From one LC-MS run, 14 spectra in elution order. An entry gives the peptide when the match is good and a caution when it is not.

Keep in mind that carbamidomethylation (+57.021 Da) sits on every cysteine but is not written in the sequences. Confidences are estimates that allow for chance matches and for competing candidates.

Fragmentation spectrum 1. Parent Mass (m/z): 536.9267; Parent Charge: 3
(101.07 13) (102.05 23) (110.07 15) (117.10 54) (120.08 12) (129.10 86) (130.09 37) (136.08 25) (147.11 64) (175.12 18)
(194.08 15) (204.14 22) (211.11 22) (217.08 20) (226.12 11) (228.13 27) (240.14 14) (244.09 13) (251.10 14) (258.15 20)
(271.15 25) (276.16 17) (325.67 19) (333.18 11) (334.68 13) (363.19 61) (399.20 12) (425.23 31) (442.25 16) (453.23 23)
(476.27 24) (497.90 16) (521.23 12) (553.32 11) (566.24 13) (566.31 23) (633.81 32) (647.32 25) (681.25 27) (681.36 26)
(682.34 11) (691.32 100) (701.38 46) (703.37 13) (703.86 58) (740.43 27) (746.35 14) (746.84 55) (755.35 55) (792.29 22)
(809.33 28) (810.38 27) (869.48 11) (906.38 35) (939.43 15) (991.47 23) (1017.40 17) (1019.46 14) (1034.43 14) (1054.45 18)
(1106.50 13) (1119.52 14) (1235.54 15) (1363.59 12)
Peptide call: RNPGKDEEDLFMR selected as M+2 - 99%
Molecular formula: C67H107N21O23S | Share of listed intensity explained: 17% | Backbone bonds with an ion: 8 of 12
Peak annotations:
175.12 → y1+
453.23 → y3+
566.31 → y4+
810.38 → y6+
939.43 → y7+
1054.45 → y8+
271.15 → b2+
425.23 → b4+
553.32 → b5+
334.68 → b6++
399.20 → b7++
521.23 → b9++
325.67 → b6-H2O++
102.05 → imm. E
120.08 → imm. F

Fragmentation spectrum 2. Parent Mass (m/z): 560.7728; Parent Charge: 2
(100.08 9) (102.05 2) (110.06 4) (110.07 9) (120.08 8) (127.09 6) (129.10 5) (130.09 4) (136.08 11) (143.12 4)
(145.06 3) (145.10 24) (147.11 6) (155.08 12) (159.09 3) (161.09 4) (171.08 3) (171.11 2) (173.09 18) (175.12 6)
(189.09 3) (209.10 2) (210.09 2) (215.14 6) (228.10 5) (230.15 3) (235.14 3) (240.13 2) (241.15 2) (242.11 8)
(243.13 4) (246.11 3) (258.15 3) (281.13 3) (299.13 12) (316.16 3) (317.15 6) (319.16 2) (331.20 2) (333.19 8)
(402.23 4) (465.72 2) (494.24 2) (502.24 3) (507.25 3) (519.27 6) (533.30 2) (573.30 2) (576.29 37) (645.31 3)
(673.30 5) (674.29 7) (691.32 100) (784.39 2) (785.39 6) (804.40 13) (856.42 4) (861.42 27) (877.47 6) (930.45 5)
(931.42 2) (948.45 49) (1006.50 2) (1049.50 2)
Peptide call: ATSGIN(deam)GWGTR - 99%
Molecular formula: C47H73N15O17 | Precursor mass error: +0.1 ppm | Share of listed intensity explained: 74% | Backbone bonds with an ion: 9 of 10
Peak annotations:
175.12 → y1+
333.19 → y3+
519.27 → y4+
576.29 → y5+
691.32 → y6+
804.40 → y7+
861.42 → y8+
948.45 → y9+
1049.50 → y10+
173.09 → b2+
317.15 → b4+
316.16 → y3-NH3+
502.24 → y4-NH3+
673.30 → y6-H2O+
674.29 → y6-NH3+
931.42 → y9-NH3+
465.72 → y9-H2O++
155.08 → b2-H2O+
242.11 → b3-H2O+
299.13 → b4-H2O+
145.10 → a2+
143.12 → internal GI-CO
145.06 → internal SG
161.09 → internal TS-CO
171.08 → internal TS-H2O
171.11 → internal GI
189.09 → internal TS
228.10 → internal TSG-H2O
240.13 → internal SGI-H2O
246.11 → internal TSG
258.15 → internal SGI
159.09 → imm. W

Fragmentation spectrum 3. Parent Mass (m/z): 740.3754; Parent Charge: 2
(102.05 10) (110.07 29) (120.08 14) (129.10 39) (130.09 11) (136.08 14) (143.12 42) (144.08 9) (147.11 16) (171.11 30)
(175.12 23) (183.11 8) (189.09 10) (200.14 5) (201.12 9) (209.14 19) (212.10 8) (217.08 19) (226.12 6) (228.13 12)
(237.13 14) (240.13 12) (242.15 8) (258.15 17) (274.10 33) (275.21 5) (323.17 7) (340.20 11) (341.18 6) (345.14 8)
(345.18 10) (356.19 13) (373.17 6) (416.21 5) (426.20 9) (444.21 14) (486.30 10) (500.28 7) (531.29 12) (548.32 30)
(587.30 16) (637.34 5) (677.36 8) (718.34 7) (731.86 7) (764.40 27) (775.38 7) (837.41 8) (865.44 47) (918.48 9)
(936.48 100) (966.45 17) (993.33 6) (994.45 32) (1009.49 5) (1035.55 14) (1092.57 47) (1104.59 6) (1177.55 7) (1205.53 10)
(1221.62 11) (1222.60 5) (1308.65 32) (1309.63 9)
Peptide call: AVSEGVATSEPLYR selected as M+1 - 99%
Molecular formula: C64H103N17O23 | Share of listed intensity explained: 58% | Backbone bonds with an ion: 10 of 13
Peak annotations:
175.12 → y1+
548.32 → y4+
677.36 → y5+
764.40 → y6+
865.44 → y7+
936.48 → y8+
1035.55 → y9+
1092.57 → y10+
1221.62 → y11+
1308.65 → y12+
171.11 → b2+
258.15 → b3+
444.21 → b5+
531.29 → y4-NH3+
240.13 → b3-H2O+
426.20 → b5-H2O+
143.12 → a2+
416.21 → a5+
189.09 → internal TS
217.08 → internal SE
228.13 → internal GVA
274.10 → internal SEG
373.17 → internal VSEG
102.05 → imm. E
136.08 → imm. Y

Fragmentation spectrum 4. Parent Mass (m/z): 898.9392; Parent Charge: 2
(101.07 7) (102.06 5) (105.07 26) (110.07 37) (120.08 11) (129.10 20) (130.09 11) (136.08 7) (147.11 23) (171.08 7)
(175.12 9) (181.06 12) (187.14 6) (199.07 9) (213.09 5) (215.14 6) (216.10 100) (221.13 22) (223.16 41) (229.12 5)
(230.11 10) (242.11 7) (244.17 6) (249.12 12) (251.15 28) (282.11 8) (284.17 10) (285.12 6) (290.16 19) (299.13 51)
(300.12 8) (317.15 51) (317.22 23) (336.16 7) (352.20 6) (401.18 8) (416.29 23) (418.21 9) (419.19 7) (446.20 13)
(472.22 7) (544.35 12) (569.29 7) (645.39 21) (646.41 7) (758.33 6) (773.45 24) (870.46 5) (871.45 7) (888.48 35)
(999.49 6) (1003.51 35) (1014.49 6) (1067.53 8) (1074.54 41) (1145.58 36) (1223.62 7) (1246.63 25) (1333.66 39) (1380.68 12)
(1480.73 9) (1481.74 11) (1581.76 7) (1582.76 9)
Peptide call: SQTFSTAADN(deam)QTQVGIK - 98%
Molecular formula: C75H121N21O30 | Precursor mass error: +2.8 ppm | Share of listed intensity explained: 66% | Backbone bonds with an ion: 14 of 16
Peak annotations:
147.11 → y1+
317.22 → y3+
416.29 → y4+
544.35 → y5+
645.39 → y6+
773.45 → y7+
888.48 → y8+
1003.51 → y9+
1074.54 → y10+
1145.58 → y11+
1246.63 → y12+
1333.66 → y13+
1480.73 → y14+
216.10 → b2+
317.15 → b3+
129.10 → y1-H2O+
130.09 → y1-NH3+
870.46 → y8-H2O+
871.45 → y8-NH3+
199.07 → b2-NH3+
299.13 → b3-H2O+
300.12 → b3-NH3+
446.20 → b4-H2O+
221.13 → internal TF-CO
230.11 → internal QT
249.12 → internal TF
336.16 → internal TFS
101.07 → imm. Q
120.08 → imm. F
1481.74 → y14+ 13C

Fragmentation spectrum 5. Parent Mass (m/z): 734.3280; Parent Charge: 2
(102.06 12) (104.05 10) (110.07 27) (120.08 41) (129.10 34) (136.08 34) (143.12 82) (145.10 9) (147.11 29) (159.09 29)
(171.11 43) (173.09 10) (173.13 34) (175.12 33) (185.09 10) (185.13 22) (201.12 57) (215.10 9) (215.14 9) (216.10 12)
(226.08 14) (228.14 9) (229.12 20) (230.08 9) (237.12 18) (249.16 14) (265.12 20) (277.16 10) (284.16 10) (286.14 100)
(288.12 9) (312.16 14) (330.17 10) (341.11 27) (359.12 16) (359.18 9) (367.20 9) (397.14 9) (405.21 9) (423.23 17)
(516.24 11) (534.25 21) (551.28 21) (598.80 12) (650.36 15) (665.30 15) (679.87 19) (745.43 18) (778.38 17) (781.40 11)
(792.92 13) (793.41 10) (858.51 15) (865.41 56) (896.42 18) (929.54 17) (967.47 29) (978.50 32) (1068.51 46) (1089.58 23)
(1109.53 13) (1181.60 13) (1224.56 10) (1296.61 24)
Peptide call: ENDMLSLMETER - 99%
Molecular formula: C58H98N16O24S2 | Precursor mass error: +2.3 ppm | Share of listed intensity explained: 22% | Backbone bonds with an ion: 9 of 11
Peak annotations:
175.12 → y1+
405.21 → y3+
534.25 → y4+
665.30 → y5+
778.38 → y6+
865.41 → y7+
978.50 → y8+
1109.53 → y9+
1224.56 → y10+
359.12 → b3+
516.24 → y4-H2O+
226.08 → b2-H2O+
341.11 → b3-H2O+
102.06 → a1+
216.10 → a2+
104.05 → imm. M

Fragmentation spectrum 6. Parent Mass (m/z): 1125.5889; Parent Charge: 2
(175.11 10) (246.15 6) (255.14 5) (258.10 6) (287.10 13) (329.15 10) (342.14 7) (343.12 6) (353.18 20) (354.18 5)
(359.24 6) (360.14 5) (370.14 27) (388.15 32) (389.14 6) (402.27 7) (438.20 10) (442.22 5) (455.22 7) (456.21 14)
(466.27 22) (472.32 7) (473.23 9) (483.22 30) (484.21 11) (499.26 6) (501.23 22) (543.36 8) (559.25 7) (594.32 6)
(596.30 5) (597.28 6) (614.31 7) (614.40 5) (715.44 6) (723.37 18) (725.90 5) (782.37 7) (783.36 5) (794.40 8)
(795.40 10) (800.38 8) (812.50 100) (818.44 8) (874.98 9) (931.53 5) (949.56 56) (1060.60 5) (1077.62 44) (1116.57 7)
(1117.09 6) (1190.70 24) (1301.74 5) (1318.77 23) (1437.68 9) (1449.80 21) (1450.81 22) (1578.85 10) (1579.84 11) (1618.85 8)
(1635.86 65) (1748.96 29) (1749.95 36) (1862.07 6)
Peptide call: DGNTLLGEMQIQHPTAALIAR selected as M+1 - 99%
Molecular formula: C96H161N29O31S | Share of listed intensity explained: 76% | Backbone bonds with an ion: 16 of 20
Peak annotations:
359.24 → y3+
472.32 → y4+
543.36 → y5+
614.40 → y6+
715.44 → y7+
812.50 → y8+
949.56 → y9+
1077.62 → y10+
1190.70 → y11+
1318.77 → y12+
1449.80 → y13+
1578.85 → y14+
1635.86 → y15+
818.44 → y15++
1748.96 → y16+
874.98 → y16++
287.10 → b3+
388.15 → b4+
501.23 → b5+
614.31 → b6+
800.38 → b8+
1437.68 → b13+
1060.60 → y10-NH3+
1301.74 → y12-NH3+
1618.85 → y15-NH3+
370.14 → b4-H2O+
483.22 → b5-H2O+
484.21 → b5-NH3+
596.30 → b6-H2O+
597.28 → b6-NH3+
782.37 → b8-H2O+
783.36 → b8-NH3+
473.23 → a5+
1116.57 → parent-NH3++
1450.81 → y13+ 13C
1579.84 → y14+ 13C
1749.95 → y16+ 13C

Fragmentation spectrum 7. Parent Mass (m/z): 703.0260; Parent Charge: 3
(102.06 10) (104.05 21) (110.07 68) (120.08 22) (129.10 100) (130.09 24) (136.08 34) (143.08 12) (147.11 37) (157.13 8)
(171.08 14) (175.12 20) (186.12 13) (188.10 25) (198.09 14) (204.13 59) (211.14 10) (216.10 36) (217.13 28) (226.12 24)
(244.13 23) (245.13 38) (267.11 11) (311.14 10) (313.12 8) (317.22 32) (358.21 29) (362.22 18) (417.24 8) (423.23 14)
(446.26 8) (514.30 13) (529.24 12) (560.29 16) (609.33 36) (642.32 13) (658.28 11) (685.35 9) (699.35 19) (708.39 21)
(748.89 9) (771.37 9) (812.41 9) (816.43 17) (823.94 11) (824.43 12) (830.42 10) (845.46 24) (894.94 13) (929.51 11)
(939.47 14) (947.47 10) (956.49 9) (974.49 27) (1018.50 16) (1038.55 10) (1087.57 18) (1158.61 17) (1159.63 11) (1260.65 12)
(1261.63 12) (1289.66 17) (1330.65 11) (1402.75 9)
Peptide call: NTDKPFLMAIEHVYEIGK selected as M+2 - 90%
Molecular formula: C96H149N23O28S | Share of listed intensity explained: 78% | Backbone bonds with an ion: 14 of 17
Peak annotations:
147.11 → y1+
204.13 → y2+
317.22 → y3+
446.26 → y4+
609.33 → y5+
708.39 → y6+
845.46 → y7+
423.23 → y7++
974.49 → y8+
1087.57 → y9+
1158.61 → y10+
1289.66 → y11+
1402.75 → y12+
823.94 → y14++
216.10 → b2+
816.43 → b7+
947.47 → b8+
1018.50 → b9+
1260.65 → b11+
699.35 → b12++
748.89 → b13++
830.42 → b14++
894.94 → b15++
129.10 → y1-H2O+
130.09 → y1-NH3+
186.12 → y2-H2O+
956.49 → y8-H2O+
198.09 → b2-H2O+
313.12 → b3-H2O+
188.10 → a2+
217.13 → internal PF-CO
244.13 → internal DK
245.13 → internal PF
267.11 → internal EH
358.21 → internal PFL
529.24 → internal EHVY
560.29 → internal PFLMA
102.06 → imm. E
104.05 → imm. M
110.07 → imm. H
120.08 → imm. F
136.08 → imm. Y

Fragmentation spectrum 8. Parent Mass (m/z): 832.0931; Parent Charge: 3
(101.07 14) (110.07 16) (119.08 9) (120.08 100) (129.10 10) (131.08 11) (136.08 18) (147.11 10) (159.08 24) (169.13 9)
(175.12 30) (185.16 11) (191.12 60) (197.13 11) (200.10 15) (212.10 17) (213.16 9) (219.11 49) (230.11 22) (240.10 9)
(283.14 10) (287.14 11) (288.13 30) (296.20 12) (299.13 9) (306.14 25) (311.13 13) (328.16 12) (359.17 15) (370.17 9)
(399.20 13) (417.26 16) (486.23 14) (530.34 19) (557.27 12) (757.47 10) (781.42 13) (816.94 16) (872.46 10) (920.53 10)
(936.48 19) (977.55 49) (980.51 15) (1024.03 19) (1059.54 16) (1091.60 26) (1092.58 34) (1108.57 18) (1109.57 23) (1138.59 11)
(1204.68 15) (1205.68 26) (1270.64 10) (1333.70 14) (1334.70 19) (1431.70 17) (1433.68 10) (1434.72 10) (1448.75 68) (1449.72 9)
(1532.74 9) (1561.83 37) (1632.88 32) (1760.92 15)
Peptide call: FASAASAQQAINELN(deam)GYNILNKR - 95%
Molecular formula: C108H172N32O36 | Precursor mass error: -1.5 ppm | Share of listed intensity explained: 73% | Backbone bonds with an ion: 18 of 22
Peak annotations:
175.12 → y1+
417.26 → y3+
530.34 → y4+
757.47 → y6+
920.53 → y7+
977.55 → y8+
1092.58 → y9+
1205.68 → y10+
1334.70 → y11+
1448.75 → y12+
1561.83 → y13+
781.42 → y13++
1632.88 → y14+
816.94 → y14++
1760.92 → y15+
980.51 → y17++
1024.03 → y18++
1059.54 → y19++
1138.59 → y21++
219.11 → b2+
306.14 → b3+
872.46 → y15-NH3++
936.48 → y16-NH3++
288.13 → b3-H2O+
359.17 → b4-H2O+
191.12 → a2+
131.08 → internal AS-CO
159.08 → internal AS
200.10 → internal AQ
212.10 → internal ASA-H2O
230.11 → internal ASA
287.14 → internal SAQ
328.16 → internal AQQ
399.20 → internal AQQA
101.07 → imm. Q
120.08 → imm. F
136.08 → imm. Y

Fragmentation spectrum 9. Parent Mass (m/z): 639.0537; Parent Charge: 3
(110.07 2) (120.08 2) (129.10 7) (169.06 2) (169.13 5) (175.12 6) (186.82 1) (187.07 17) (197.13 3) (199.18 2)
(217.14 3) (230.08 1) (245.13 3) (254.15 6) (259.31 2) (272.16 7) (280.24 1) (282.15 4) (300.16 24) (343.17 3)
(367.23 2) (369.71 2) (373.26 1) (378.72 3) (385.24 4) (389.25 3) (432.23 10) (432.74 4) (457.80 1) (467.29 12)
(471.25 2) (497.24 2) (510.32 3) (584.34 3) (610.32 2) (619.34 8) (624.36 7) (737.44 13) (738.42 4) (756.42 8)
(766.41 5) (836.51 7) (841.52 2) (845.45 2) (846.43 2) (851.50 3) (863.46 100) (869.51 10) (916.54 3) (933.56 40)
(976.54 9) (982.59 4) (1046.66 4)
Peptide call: KINN(deam)IATLLPVLNHVVR - 50%; else KIN(deam)NIATLLPVLNHVVR - 45%
Peak annotations, assuming the first:
175.12 → y1+
373.26 → y3+
510.32 → y4+
624.36 → y5+
737.44 → y6+
836.51 → y7+
933.56 → y8+
467.29 → y8++
1046.66 → y9+
471.25 → b4+
584.34 → b5+
756.42 → b7+
378.72 → b7++
869.51 → b8+
982.59 → b9+
916.54 → y8-NH3+
738.42 → b7-H2O+
369.71 → b7-H2O++
851.50 → b8-H2O+
841.52 → a8+
300.16 → internal N(deam)IA
110.07 → imm. H

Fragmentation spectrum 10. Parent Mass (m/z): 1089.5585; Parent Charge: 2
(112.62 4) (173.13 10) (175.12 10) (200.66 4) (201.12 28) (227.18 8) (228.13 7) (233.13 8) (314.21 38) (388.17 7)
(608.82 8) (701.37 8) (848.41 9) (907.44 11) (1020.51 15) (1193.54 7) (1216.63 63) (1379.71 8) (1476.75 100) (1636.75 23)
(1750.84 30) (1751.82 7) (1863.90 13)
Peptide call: SLLLNCPYPVLQEQFAER selected as M+1 - 99%
Molecular formula: C98H153N25O29S | Share of listed intensity explained: 89% | Backbone bonds with an ion: 10 of 17
Peak annotations:
175.12 → y1+
907.44 → y7+
1020.51 → y8+
1216.63 → y10+
608.82 → y10++
1379.71 → y11+
1476.75 → y12+
1636.75 → y13+
1750.84 → y14+
1863.90 → y15+
201.12 → b2+
314.21 → b3+
701.37 → b6+
173.13 → a2+
227.18 → internal LL
228.13 → internal LN

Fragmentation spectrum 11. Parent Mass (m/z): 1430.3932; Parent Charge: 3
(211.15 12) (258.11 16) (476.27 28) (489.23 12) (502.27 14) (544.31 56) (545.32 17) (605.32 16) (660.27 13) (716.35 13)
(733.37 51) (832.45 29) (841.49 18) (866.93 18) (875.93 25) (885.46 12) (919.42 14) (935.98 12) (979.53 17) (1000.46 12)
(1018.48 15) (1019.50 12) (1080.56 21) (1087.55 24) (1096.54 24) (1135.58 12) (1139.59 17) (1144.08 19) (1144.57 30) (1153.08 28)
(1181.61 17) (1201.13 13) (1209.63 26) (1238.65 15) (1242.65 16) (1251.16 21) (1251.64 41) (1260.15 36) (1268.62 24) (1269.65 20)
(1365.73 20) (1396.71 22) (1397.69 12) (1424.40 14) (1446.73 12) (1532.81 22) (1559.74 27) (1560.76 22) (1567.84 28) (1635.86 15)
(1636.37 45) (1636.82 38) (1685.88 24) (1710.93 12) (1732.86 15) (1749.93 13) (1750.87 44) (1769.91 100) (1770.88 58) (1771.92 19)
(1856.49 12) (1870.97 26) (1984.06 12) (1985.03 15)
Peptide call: EQGFDTLQVHAGVRPDPITGAILTPIYQSTTFVQESIEK selected as M+3 - 90%
Molecular formula: C192H301N49O62 | Share of listed intensity explained: 50% | Backbone bonds with an ion: 18 of 38
Peak annotations:
476.27 → y4+
605.32 → y5+
733.37 → y6+
832.45 → y7+
979.53 → y8+
1080.56 → y9+
1181.61 → y10+
1268.62 → y11+
1396.71 → y12+
1559.74 → y13+
1769.91 → y15+
885.46 → y15++
1870.97 → y16+
935.98 → y16++
1984.06 → y17+
258.11 → b2+
919.42 → b8+
1018.48 → b9+
1635.86 → b15+
1750.87 → b16+
875.93 → b16++
716.35 → y6-NH3+
1251.64 → y11-NH3+
1260.15 → y23-NH3++
1365.73 → y25-H2O++
660.27 → b6-H2O+
1000.46 → b9-H2O+
1732.86 → b16-H2O+
866.93 → b16-H2O++
211.15 → internal PI
502.27 → internal PIYQ

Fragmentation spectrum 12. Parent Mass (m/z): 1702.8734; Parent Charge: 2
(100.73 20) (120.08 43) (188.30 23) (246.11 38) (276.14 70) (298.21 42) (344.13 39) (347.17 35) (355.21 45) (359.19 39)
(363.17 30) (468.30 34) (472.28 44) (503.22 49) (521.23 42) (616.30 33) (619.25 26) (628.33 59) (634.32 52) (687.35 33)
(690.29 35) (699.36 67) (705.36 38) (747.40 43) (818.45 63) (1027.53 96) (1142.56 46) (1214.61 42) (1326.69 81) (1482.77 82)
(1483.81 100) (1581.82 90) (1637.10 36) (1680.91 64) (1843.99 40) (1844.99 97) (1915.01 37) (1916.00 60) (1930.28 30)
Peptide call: FQSSAILAIQEATEAYVVGVLADTNLACIHAK selected as M+1 - 65%; else FQSSAILAIQ(deam)EATEAYVVGVLADTNLACIHAK - 35%
Peak annotations, assuming the first:
355.21 → y3+
468.30 → y4+
628.33 → y5+
699.36 → y6+
1027.53 → y9+
1142.56 → y10+
1326.69 → y12+
1482.77 → y14+
1581.82 → y15+
1680.91 → y16+
1843.99 → y17+
1915.01 → y18+
276.14 → b2+
363.17 → b3+
521.23 → b5+
634.32 → b6+
747.40 → b7+
818.45 → b8+
503.22 → b5-H2O+
616.30 → b6-H2O+
246.11 → internal SSA
298.21 → internal AIL
359.19 → internal SSAI
120.08 → imm. F
1844.99 → y17+ 13C
1916.00 → y18+ 13C

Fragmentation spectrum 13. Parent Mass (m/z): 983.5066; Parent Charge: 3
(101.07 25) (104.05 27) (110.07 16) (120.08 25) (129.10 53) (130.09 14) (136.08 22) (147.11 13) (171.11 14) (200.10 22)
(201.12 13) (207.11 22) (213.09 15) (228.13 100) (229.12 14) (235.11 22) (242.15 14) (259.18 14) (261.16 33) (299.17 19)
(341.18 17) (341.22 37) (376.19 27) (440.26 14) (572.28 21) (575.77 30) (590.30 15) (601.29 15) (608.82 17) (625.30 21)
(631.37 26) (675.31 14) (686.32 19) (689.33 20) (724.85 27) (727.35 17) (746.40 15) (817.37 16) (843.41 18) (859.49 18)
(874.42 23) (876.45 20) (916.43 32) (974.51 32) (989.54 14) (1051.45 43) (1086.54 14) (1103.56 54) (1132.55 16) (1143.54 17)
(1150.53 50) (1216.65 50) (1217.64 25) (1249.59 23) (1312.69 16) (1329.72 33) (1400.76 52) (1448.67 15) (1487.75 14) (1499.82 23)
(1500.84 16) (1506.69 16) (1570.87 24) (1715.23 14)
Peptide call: FSPDKVDMMVVQAVALLEDLDKEINK selected as M+1 - 99%
Molecular formula: C130H215N31O42S2 | Share of listed intensity explained: 70% | Backbone bonds with an ion: 16 of 25
Peak annotations:
147.11 → y1+
261.16 → y2+
631.37 → y5+
746.40 → y6+
859.49 → y7+
974.51 → y8+
1103.56 → y9+
1216.65 → y10+
608.82 → y10++
1329.72 → y11+
1400.76 → y12+
1499.82 → y13+
1570.87 → y14+
235.11 → b2+
1051.45 → b9+
1150.53 → b10+
575.77 → b10++
1249.59 → b11+
625.30 → b11++
689.33 → b12++
1448.67 → b13+
724.85 → b13++
129.10 → y1-H2O+
130.09 → y1-NH3+
1086.54 → y9-NH3+
1312.69 → y11-NH3+
207.11 → a2+
171.11 → internal AV
200.10 → internal QA
201.12 → internal DL-CO
213.09 → internal PD
228.13 → internal VQ
229.12 → internal DL
299.17 → internal VQA
341.18 → internal PDK
686.32 → internal PDKVDM
101.07 → imm. Q
104.05 → imm. M
120.08 → imm. F

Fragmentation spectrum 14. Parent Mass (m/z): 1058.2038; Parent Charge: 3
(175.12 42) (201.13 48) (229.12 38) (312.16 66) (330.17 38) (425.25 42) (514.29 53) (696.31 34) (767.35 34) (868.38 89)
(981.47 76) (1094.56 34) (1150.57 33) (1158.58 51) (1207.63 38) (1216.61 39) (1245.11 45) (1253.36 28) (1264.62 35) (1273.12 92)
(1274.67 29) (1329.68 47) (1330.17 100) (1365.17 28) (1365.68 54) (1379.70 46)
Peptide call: DLTLALGGTGEAVFGLAGM(ox)GDLILTASSEMSR selected as M+3 - 90%
Molecular formula: C135H225N35O48S2 | Share of listed intensity explained: 54% | Backbone bonds with an ion: 11 of 31
Peak annotations:
175.12 → y1+
696.31 → y6+
767.35 → y7+
868.38 → y8+
981.47 → y9+
1094.56 → y10+
1207.63 → y11+
1379.70 → y13+
229.12 → b2+
330.17 → b3+
514.29 → b5+
312.16 → b3-H2O+
425.25 → b4-H2O+
201.13 → a2+

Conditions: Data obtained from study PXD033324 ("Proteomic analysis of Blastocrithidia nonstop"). The sample: organism: Blastocrithidia nonstop; strain: p57; material: cells; extract: tryptic peptides (FASP). Protease used: trypsin. Data were collected with HCD fragmentation on LTQ Orbitrap Elite.